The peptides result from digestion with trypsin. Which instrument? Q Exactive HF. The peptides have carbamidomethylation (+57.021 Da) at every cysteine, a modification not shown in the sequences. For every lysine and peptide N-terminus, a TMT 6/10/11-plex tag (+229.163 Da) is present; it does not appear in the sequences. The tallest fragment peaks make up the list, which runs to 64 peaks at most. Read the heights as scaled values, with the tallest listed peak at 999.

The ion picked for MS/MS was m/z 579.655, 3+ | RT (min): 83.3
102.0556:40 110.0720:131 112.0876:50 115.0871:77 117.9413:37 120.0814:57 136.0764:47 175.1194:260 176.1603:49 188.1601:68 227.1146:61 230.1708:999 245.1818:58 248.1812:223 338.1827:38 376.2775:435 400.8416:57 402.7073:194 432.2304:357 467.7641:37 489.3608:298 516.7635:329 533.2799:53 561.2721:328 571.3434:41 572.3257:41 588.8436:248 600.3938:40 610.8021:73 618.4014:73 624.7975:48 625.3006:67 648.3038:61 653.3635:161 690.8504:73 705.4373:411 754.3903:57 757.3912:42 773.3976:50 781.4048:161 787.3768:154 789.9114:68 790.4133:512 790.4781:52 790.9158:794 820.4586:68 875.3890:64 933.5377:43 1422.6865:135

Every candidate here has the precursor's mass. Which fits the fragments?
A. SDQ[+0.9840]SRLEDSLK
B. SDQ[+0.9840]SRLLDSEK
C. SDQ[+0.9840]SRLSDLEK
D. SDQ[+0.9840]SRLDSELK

D, that is, SDQ[+0.9840]SRLDSELK.

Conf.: very strong, 99%
What each peak is:
ion	m/z
immonium E	102.06
immonium R-NH3	112.09
cleaved tag	230.17
y2 2+	245.18
y1	376.28
b5 2+	402.71
b2	432.23
y2	489.36
b7 2+	516.76
a3	533.28
b3	561.27
y8 2+	588.84
y3-H2O	600.39
y3	618.40
b9 2+	624.80
b9 2+ iso1	625.30
b4	648.30
y9 2+	653.36
y4	705.44
b5-NH3	787.38
y5	820.46
y6	933.54